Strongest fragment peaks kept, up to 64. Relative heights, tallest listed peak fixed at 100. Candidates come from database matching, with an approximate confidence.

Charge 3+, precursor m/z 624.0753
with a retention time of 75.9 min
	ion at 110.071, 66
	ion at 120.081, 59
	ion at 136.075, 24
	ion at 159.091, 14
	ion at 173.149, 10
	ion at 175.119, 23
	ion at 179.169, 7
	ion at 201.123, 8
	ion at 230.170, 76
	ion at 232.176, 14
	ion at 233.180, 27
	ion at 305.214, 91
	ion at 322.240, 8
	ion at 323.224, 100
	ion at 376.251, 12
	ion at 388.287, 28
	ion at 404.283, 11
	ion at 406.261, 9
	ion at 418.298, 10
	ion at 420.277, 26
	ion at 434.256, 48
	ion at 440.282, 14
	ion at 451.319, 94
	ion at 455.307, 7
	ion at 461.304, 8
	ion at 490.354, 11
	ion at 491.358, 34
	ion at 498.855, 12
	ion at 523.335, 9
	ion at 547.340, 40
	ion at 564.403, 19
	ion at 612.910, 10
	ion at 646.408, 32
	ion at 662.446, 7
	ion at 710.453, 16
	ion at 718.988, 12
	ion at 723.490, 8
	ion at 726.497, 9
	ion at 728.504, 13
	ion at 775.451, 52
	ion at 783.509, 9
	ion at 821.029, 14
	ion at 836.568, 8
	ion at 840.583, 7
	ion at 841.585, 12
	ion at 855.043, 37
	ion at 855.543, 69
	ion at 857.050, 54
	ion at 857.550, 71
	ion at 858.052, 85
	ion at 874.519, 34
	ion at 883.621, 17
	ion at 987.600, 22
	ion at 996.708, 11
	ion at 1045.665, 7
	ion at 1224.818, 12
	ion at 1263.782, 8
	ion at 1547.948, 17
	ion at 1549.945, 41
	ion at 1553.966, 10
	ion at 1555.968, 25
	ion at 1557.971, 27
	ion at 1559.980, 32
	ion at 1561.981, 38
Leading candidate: [TMTpro]-ELVEVIK[TMTpro]K[TMTpro]
Posterior probability: 0.99
Other possibilities: none in contention
PTMs: a TMTpro tag on the N-terminus, a TMTpro tag on K7 and a TMTpro tag on K8
Calculated monoisotopic mass: 1869.2121 Da
Matched intensity: 30%
Backbone bonds with an ion: 7 of 7
Protein match: Inositol 1,4,5-trisphosphate-gated calcium channel ITPR1 (ITPR1, Q14643)
Species: Homo sapiens
Order not shown by the fragments: none
Fragment annotation: 451.32 y(1) | 883.62 y(2) | 996.71 y(3) | 498.86 y(3)(2+) | 1224.82 y(5) | 612.91 y(5)(2+) | 662.45 y(6)(2+) | 718.99 y(7)(2+) | 434.26 b(1) | 547.34 b(2) | 646.41 b(3) | 775.45 b(4) | 874.52 b(5) | 987.60 b(6) | 710.45 b(7)(2+) | 406.26 a(1) | 305.21 cleaved tag

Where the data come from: Sample: Homo sapiens. The protease used was trypsin. Acquisition: HCD on Orbitrap Exploris 480.